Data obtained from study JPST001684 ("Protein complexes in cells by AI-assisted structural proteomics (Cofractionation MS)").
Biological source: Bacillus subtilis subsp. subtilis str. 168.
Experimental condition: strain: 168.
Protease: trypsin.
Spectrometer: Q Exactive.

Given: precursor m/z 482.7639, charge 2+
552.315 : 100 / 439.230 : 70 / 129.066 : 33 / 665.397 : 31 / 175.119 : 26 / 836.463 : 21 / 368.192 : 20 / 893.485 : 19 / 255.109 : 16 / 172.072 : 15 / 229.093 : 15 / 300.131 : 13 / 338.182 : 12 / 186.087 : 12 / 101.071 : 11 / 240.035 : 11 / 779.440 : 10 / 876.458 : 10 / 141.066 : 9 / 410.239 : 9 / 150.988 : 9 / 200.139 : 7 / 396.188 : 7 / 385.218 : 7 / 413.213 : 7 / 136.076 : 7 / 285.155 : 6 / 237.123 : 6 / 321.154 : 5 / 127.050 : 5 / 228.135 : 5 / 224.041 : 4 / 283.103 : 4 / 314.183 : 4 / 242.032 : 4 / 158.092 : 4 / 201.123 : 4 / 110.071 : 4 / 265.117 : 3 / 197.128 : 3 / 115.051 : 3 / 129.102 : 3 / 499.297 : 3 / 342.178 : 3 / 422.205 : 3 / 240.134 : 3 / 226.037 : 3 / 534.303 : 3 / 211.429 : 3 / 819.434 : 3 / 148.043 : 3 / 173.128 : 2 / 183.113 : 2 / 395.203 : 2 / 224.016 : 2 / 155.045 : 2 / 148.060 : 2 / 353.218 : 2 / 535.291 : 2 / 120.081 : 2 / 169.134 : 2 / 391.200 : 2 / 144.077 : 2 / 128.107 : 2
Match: AGGNLLTYR [99%]
Modified residues: none
Elemental formula: C42H69N13O13
Theoretical neutral mass: 963.5138 Da
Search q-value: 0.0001
Neutral mass: 963.513 Da
Order not shown by the fragments: none
Assignments: 101.071 (a2), 115.051 (GG internal), 129.066 (b2), 136.076 (immonium Y), 144.077 (GN-28 internal), 158.092 (a3), 172.072 (GN internal), 175.119 (y1), 186.087 (b3), 200.139 (NL-28 internal), 228.135 (NL internal), 229.093 (GGN internal), 237.123 (TY-28 internal), 265.117 (TY internal), 283.103 (b4-17), 285.155 (GNL internal), 300.131 (b4), 321.154 (y2-17), 338.182 (y2), 342.178 (GGNL internal), 385.218 (a5), 395.203 (b5-18), 396.188 (b5-17), 413.213 (b5), 422.205 (y3-17), 439.230 (y3), 534.303 (y4-18), 535.291 (y4-17), 552.315 (y4), 665.397 (y5), 779.440 (y6), 819.434 (y7-17), 836.463 (y7), 876.458 (y8-17), 893.485 (y8)